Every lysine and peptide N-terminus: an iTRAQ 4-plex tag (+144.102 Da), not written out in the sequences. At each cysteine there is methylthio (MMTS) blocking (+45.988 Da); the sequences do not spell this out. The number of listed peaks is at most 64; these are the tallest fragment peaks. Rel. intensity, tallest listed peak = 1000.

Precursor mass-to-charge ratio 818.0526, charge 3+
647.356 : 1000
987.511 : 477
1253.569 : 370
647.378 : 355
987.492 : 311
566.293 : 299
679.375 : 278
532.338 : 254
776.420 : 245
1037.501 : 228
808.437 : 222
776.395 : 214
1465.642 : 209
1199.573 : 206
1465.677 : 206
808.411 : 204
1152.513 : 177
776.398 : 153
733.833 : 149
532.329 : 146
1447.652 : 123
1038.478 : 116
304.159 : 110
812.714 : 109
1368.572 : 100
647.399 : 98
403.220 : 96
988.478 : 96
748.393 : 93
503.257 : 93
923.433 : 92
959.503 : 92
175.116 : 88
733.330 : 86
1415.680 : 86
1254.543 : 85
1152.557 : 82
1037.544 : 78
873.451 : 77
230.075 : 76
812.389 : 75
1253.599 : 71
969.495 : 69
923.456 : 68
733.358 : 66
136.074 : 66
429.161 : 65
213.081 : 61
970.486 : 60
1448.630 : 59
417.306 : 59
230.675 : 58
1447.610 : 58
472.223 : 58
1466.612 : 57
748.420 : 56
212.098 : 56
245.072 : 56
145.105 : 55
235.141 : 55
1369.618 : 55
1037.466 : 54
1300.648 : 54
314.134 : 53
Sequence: KDDEPNPDTDNDELYVER
Estimated probability: 0.99
Mods: only the fixed ones
Calculated monoisotopic mass: 2451.1281 Da
Precursor error: +3.2 ppm
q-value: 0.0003
Precursor neutral mass: 2451.136 Da
Order taken from the database: Y15-V16
Peak labels:
175.116,y1
304.159,y2
566.293,y4
679.375,y5
808.411,y6
923.456,y7
1037.501,y8
1152.513,y9
1253.569,y10
1368.572,y11
1465.642,y12
733.330,y12^2
417.306,b1
532.338,b2
647.356,b3
776.398,b4
873.451,b5
987.492,b6
1199.573,b8
1300.648,b9
1415.680,b10
1447.652,y12-H2O
1448.630,y12-NH3
969.495,b6-H2O
970.486,b6-NH3
959.503,a6
812.389,parent-NH3^3
230.075,DN internal
314.134,PDT internal
429.161,PDTD internal
136.074,immonium Y
733.833,y12^2 M+1

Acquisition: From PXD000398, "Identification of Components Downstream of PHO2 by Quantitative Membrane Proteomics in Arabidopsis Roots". The sample was obtained from Arabidopsis thaliana. Conditions of this sample: material: root; fraction: SCX fraction 48. The sample was digested using trypsin. Instrument for these spectra: TripleTOF 5600.